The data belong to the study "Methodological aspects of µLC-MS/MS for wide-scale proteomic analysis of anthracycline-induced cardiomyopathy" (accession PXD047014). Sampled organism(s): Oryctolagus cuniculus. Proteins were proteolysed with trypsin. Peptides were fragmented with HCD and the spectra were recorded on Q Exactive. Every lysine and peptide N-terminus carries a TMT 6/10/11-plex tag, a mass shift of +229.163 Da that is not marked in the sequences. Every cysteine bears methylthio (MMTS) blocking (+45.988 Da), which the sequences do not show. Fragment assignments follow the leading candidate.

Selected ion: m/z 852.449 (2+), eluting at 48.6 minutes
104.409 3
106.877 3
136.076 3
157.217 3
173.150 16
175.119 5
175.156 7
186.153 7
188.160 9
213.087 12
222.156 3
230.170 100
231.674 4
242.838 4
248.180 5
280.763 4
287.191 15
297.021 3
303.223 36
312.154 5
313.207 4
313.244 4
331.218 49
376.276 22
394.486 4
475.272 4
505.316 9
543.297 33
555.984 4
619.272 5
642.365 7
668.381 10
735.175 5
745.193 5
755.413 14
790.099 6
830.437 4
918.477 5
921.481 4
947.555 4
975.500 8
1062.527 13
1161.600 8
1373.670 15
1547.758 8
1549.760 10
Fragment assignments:
immonium Y	136.076
int. PD	213.087
intact tag	230.170
a1	303.223
int. PDV	312.154
b1	331.218
y1	376.276
y2	505.316
b3	543.297
int. PDVSGY	619.272
b4	642.365
y3	668.381
y4	755.413
y5	918.477
y6	975.500
y7	1062.527
y8	1161.600
y10	1373.670
Call: TPDVSGYSYEK
ID confidence: 99%
PTMs: only the fixed ones | Bonds covered: 9 of 10 | From protein: Microtubule associated protein 1B (MAP1B, A0A5F9DI35) | Species: Oryctolagus cuniculus | Stretches of unproven order: P2-D3